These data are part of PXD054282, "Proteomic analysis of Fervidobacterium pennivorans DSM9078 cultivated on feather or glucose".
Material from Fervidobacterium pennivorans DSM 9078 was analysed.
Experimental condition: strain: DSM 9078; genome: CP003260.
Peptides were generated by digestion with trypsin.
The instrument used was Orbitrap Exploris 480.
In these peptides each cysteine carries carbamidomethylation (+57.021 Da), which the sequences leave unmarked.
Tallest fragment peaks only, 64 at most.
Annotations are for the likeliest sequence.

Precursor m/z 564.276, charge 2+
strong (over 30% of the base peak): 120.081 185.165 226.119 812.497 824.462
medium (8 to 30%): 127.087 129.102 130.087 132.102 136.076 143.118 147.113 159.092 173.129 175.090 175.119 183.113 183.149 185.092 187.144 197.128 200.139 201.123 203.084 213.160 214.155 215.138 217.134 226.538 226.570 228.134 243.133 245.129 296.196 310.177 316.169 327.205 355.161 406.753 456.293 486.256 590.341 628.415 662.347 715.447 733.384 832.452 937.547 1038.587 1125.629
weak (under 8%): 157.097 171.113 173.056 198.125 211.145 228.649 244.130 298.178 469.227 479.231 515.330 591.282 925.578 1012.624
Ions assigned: 132.102 is y1, 486.256 is y4, 203.084 is b2, 316.169 is b3, 479.231 is b4, 243.133 is y2-18, 469.227 is y4-17, 175.090 is a2, 136.076 is immonium Y
Putative peptide: AMLYYPQEL, moderate